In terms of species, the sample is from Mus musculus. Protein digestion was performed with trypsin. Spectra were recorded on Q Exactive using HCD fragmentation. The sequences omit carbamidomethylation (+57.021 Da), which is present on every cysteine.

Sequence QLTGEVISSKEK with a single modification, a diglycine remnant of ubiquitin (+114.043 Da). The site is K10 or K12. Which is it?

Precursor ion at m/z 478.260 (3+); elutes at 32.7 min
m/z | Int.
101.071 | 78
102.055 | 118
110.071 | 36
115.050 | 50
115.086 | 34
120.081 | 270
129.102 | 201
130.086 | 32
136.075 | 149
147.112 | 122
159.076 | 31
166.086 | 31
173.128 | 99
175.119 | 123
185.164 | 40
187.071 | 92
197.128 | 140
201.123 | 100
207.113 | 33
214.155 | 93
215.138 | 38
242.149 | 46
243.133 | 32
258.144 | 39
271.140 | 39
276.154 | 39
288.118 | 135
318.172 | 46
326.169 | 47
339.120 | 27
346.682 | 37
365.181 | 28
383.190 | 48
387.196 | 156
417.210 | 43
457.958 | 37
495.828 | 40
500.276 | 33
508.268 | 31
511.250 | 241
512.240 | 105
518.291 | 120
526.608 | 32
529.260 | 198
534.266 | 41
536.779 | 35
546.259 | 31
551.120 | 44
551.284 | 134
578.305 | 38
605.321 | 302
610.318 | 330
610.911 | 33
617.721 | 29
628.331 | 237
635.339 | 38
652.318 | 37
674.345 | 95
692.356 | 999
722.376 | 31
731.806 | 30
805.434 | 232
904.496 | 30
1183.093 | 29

K10 fits y1 at 147.112 and y2 at 276.154; the alternative, K12, fails to. The modification is on K10: QLTGEVISSK[GG]EK.

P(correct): 0.99
Explained peaks: 692.356 [y5] | 610.318 [b6-18] | 605.321 [y4] | 511.250 [b5-18] | 628.331 [b6] | 805.434 [y6] | 129.102 [y1-18] | 529.260 [b5] | 197.128 [internal LT-18] | 288.118 [internal TGE] | 147.112 [y1] | 518.291 [y3] | 102.055 [immonium E] | 512.240 [b5-17] | 201.123 [internal IS] | 173.128 [internal IS-28] | 674.345 [y5-18] | 214.155 [a2] | 187.071 [internal GE] | 101.071 [a1] | 383.190 [b4-17] | 326.169 [b3-17] | 242.149 [b2] | 417.210 [internal SSK[GG]] | 258.144 [y2-18] | 276.154 [y2] | 215.138 [internal LT] | 346.682 [y5(2+)] | 536.779 [y9-18(2+)] | 500.276 [y3-18] | 130.086 [y1-17] | 508.268 [y8-18(2+)] | 159.076 [internal TG] | 904.496 [y7]